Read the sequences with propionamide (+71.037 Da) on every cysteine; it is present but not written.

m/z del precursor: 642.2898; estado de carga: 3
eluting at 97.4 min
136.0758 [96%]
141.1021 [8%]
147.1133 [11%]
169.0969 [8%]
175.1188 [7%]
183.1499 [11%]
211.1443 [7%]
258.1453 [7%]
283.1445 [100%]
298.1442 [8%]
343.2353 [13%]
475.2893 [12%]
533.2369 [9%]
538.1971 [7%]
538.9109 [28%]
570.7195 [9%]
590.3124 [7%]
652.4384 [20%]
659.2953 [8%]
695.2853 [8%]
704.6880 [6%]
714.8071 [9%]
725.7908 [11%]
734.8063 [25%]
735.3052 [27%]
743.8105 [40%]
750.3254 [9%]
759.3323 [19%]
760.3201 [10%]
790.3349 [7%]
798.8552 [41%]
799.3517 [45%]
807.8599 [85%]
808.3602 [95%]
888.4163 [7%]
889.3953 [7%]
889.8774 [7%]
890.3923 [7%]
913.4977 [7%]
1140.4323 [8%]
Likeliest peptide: FYPAEWQDFLDSLQK with a potassium ion in place of a proton (+37.956 Da) (unlocalised) (fairly high)
From protein: Nucleolar protein 16 (NOP16, Q9Y3C1)
Residues: 158-172
Organism: Homo sapiens
Observed mass: 1923.848 Da
Peak annotations: 147.11 (y1); 475.29 (y4); 590.31 (y5); 659.30 (y10²⁺); 759.33 (y12²⁺); 807.86 (y13²⁺); 538.91 (y13³⁺); 889.40 (y14²⁺); 258.15 (y2-NH3); 714.81 (y11-H2O²⁺); 750.33 (y12-H2O²⁺); 798.86 (y13-H2O²⁺); 799.35 (y13-NH3²⁺); 283.14 (a2); 141.10 (int. PA-CO); 169.10 (int. PA); 136.08 (immonium Y); 808.36 (y13²⁺+i)

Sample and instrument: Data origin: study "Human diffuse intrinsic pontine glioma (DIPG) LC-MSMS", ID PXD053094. Sample source (organism): Homo sapiens. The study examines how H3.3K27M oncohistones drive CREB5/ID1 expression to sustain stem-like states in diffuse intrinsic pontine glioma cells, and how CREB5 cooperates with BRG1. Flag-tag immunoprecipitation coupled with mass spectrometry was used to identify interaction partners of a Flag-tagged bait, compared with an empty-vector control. Experimental condition: material: anti-Flag immunoprecipitate from whole-cell lysate; extract: Flag affinity pull-down, SDS-PAGE gel bands. The digest was prepared with trypsin. Instrument and fragmentation method: Q Exactive HF, HCD.